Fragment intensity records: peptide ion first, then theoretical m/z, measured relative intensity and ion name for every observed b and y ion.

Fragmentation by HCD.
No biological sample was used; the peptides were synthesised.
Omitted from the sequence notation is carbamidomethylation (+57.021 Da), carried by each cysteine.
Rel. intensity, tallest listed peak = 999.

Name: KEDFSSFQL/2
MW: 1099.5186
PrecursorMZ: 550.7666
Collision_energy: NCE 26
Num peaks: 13
132.1019 440 y1
258.1448 30 b2
260.1605 270 y2
373.1718 70 b3
421.1900 70 b7^2
485.2193 70 b8^2
494.2609 20 y4
520.2402 150 b4
581.2930 20 y5
607.2722 190 b5
694.3043 999 b6
841.3727 939 b7
969.4312 549 b8

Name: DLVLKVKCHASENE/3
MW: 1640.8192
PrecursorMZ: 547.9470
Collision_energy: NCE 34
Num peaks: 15
148.0604 689 y1
229.1183 999 b2
262.1034 110 y2
328.1867 539 b3
441.2708 80 b4
547.3130 130 b9^2
582.8315 150 b10^2
601.2852 50 y10^2
657.8271 100 y11^2
690.8688 250 b12^2
707.3614 160 y12^2
747.8903 200 b13^2
974.3996 20 y8
1073.4680 20 y9
1093.6187 10 b9

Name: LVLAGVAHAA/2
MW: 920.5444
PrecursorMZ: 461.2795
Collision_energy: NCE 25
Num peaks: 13
161.0921 20 y2
213.1598 769 b2
298.1510 120 y3
326.2438 180 b3
355.2032 150 y8^2
369.1881 90 y4
397.2809 50 b4
404.7374 20 y9^2
468.2565 40 y5
525.2780 450 y6
596.3151 460 y7
709.3992 999 y8
808.4676 60 y9

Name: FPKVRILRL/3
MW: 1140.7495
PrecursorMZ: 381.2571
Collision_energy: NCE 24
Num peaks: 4
245.1284 20 b2
385.2740 20 y6^2
449.3214 240 y7^2
497.8478 999 y8^2

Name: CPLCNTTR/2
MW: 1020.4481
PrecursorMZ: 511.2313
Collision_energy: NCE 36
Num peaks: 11
175.1190 180 y1
258.0907 50 b2
276.1666 60 y2
326.1476 70 y5^2
371.1747 260 b3
377.2143 90 y3
431.2160 260 y7^2
491.2572 290 y4
651.2879 999 y5
764.3719 799 y6
861.4247 330 y7

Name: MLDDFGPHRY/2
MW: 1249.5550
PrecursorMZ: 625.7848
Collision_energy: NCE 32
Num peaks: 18
182.0812 60 y1
245.1318 220 b2
315.1613 90 y5^2
338.1823 250 y2
360.1588 100 b3
388.6956 150 y6^2
446.2090 100 y7^2
475.1857 90 b4
475.2412 60 y3
503.7225 170 y8^2
535.2478 50 b9^2
560.2645 140 y9^2
572.2939 390 y4
629.3154 759 y5
776.3839 749 y6
891.4108 410 y7
1006.4377 999 y8
1119.5217 230 y9

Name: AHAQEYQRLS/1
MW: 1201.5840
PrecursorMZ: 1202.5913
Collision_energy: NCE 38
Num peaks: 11
209.1033 999 b2
280.1404 609 b3
375.2350 90 y3
408.1990 390 b4
537.2416 390 b5
666.3569 120 y5
700.3049 220 b6
828.3635 70 b7
984.4646 150 b8
994.4952 70 y8
1097.5487 60 b9

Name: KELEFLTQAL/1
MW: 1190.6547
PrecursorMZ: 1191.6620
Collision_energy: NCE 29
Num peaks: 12
258.1448 50 b2
331.1976 40 y3
371.2289 90 b3
432.2453 30 y4
500.2715 160 b4
647.3399 420 b5
692.3978 70 y6
760.4240 909 b6
861.4716 579 b7
934.5244 20 y8
989.5302 749 b8
1060.5674 999 b9

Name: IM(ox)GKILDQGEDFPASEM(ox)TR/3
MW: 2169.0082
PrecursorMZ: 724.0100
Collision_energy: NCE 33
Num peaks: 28
175.1190 70 y1
261.1267 100 b2
276.1666 20 y2
318.1482 20 b3
394.2227 10 b7^2
404.1869 619 y7^2
423.2020 60 y3
446.2432 80 b4
458.2520 20 b8^2
477.7211 60 y8^2
486.7628 10 b9^2
551.2841 30 b10^2
552.2446 70 y4
559.3272 100 b5
608.7975 170 b11^2
639.2767 280 y5
672.4113 80 b6
710.3138 310 y6
766.3767 20 b14^2
787.4382 90 b7
807.3665 999 y7
915.4968 40 b8
954.4349 120 y8
955.4517 80 y17^2
1069.4619 90 y9
1216.5878 80 b11
1255.5260 30 y11
1363.6562 10 b12